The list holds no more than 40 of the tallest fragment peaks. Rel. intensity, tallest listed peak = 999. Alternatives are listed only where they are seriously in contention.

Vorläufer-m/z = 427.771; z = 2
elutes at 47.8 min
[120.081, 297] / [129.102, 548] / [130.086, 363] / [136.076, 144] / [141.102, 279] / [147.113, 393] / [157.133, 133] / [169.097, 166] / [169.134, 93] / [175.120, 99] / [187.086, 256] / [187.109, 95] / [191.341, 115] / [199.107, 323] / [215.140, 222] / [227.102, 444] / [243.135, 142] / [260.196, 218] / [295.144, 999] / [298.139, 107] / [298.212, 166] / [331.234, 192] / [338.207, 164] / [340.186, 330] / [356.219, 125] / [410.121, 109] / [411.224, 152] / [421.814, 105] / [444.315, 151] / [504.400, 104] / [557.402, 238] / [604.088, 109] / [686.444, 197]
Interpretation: APEIIAIK
ID confidence: medium, 75%
Alternative assignments: APEIIALK - very low, 25%
Measured neutral mass: 853.527 Da
Peak labels, taking the likeliest candidate: 147.113 is y1; 260.196 is y2; 331.234 is y3; 444.315 is y4; 557.402 is y5; 686.444 is y6; 169.097 is b2; 298.139 is b3; 411.224 is b4; 129.102 is y1-H2O; 130.086 is y1-NH3; 141.102 is a2; 298.212 is internal IIA; 338.207 is internal EII-H2O; 340.186 is internal PEI; 356.219 is internal EII

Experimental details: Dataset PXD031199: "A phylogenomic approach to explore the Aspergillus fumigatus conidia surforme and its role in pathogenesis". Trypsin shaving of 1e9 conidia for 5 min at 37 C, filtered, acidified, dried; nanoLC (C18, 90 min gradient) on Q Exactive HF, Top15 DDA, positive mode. Sample conditions: material: conidial surface peptides (trypsin shaving); medium: potato dextrose agar. The proteins underwent trypsin digestion. MS instrument: Q Exactive HF.